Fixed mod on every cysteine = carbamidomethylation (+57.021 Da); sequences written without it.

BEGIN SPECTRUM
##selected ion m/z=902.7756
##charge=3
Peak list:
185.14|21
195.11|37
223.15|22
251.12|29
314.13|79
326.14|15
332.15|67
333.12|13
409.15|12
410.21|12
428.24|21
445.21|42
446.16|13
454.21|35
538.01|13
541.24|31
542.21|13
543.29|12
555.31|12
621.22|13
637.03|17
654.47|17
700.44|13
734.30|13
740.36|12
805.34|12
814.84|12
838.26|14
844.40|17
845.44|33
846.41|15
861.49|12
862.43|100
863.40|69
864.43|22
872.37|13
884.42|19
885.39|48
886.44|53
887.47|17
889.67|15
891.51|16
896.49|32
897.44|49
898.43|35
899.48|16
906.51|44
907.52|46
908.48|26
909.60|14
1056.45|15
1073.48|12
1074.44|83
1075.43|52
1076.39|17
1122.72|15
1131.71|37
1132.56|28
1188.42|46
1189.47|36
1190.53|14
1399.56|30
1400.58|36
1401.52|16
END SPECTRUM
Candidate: GHHLPSENLGK[+8.0142]EPLDPDPSHSPSDK[+8.0142]
Est. probability: 99%
PTMs: a heavy SILAC label on K11 and a heavy SILAC label on K25
Mass error: +1.2 ppm
Matched intensity: 53%
Cleavages seen: 11 of 24
Protein: Torsin-1A-interacting protein 2 (TOR1AIP2, Q8NFQ8)
Protein positions: 100-124
Measured neutral mass: 2705.305 Da
Order not shown by the fragments: G1-H2, P5-N8, G10-E12, P13-L14, P16-D17, P18-H20, P22-K25
Annotation: 195.11 is b2; 223.15 is b4++; 314.13 is b3-H2O; 332.15 is b3; 445.21 is b4; 446.16 is b4 isotope; 454.21 is y4; 538.01 is y10++; 541.24 is y5; 654.47 is b12++; 700.44 is y13++; 740.36 is b7-H2O; 838.26 is y23+++; 844.40 is y8-H2O or a8; 861.49 is y16++; 862.43 is y8; 863.40 is y8 isotope; 872.37 is b8; 1056.45 is y10-H2O; 1074.44 is y10; 1075.43 is y10 isotope; 1122.72 is y21-H2O++; 1131.71 is y21++; 1188.42 is y22++; 1189.47 is y11; 1190.53 is y11 isotope; 1399.56 is y13

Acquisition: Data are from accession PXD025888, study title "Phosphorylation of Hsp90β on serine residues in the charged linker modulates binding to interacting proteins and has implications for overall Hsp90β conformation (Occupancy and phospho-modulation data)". The sample was prepared from Homo sapiens. The experiment used Orbitrap Fusion as its mass spectrometer. Fragment tolerance: 0.5 m/z.